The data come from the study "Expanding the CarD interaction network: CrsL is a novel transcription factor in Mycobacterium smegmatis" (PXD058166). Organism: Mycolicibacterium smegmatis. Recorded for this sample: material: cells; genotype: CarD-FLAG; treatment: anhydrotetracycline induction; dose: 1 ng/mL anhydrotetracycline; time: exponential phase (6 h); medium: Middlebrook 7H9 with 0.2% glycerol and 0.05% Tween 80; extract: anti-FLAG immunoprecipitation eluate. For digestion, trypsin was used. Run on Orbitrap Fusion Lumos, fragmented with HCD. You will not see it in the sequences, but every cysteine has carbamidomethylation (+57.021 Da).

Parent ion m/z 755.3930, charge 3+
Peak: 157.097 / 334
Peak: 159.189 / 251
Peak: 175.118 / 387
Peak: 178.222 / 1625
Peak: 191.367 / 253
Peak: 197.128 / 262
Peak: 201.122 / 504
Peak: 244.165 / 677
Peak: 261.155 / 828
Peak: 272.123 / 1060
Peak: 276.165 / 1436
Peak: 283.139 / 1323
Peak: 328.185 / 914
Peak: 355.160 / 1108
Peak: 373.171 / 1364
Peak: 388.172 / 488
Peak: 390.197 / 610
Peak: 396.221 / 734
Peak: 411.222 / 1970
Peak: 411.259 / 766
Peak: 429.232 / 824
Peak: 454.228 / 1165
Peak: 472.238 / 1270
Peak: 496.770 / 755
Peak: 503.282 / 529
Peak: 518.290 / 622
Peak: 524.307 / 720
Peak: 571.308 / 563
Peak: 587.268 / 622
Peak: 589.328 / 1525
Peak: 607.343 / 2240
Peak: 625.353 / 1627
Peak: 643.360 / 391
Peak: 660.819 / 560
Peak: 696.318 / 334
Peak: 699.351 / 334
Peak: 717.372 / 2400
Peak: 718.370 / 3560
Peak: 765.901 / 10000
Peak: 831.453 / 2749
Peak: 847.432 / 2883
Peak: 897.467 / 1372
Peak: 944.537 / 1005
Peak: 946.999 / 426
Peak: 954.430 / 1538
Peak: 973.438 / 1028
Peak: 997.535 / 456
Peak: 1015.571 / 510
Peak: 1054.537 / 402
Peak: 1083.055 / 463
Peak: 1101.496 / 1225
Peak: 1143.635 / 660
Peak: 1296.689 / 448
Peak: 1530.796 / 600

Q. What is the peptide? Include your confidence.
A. VGDTVVYPHH(ox)GAALIEAIETR
Estimated confidence: 0.85
Other candidates: VGDTVVYPH(ox)HGAALIEAIETR 0.05
The doubt is over which residue is modified.

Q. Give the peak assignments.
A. 765.901 y14++; 718.370 y6; 847.432 y15++; 831.453 y7; 589.328 y5; 276.165 y2; 373.171 b4; 472.238 b5; 454.228 b5-H2O; 355.160 b4-H2O; 272.123 b3; 944.537 y8; 1143.635 y11; 518.290 y4; 587.268 int(PHH(ox)GAA); 1530.796 y14; 571.308 b6; 660.819 b13++; 1015.571 y9; 201.122 int(TV); 388.172 int(PHH(ox)); 1083.055 y20++; 1296.689 y12; 1054.537 y19++; 175.118 y1; 157.097 b2

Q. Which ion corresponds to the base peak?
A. mz=765.901; ion=y14++; description=the last 14 residues (PHHGAALIEAIETR), charge 2+

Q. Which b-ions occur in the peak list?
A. b2, b3, b4, b5, b6 and b13.

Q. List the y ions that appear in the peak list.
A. y1, y2, y4, y5, y6, y7, y8, y9, y11, y12, y14, y15, y19 and y20.

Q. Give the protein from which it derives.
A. RNA polymerase-binding transcription factor CarD (carD, A0R561), residues 5 to 25.